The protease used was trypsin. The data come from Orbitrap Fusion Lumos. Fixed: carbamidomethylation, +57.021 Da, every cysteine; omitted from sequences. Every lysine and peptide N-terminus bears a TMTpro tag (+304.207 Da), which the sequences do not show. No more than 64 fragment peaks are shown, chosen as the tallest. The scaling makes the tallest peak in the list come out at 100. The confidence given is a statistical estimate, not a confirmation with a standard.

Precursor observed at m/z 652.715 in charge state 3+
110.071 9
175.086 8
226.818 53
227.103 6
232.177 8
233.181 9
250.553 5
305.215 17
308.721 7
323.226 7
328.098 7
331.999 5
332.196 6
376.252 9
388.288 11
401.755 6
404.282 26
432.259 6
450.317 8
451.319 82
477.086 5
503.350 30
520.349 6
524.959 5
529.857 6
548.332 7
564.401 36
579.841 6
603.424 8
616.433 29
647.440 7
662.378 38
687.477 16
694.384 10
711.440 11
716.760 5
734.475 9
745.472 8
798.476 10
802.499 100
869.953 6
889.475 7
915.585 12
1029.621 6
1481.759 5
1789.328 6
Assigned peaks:
- b5, 802.499
- y1, 451.319
- y2, 564.401
- b2, 503.350
- b3, 616.433
- b1, 404.282
- intact tag, 305.215
- b4, 687.477
- b6, 915.585
- y3, 711.440
- y4, 798.476
- y4-CH4SO, 734.475
- y3-CH4SO, 647.440
- b7, 1029.621
Shortlist:
1. VVLADINESM(ox)LK - 0.99
Calculated monoisotopic mass: 1955.1258 Da
Bonds covered: 11 of 11
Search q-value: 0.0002
Residues the ladder does not order: none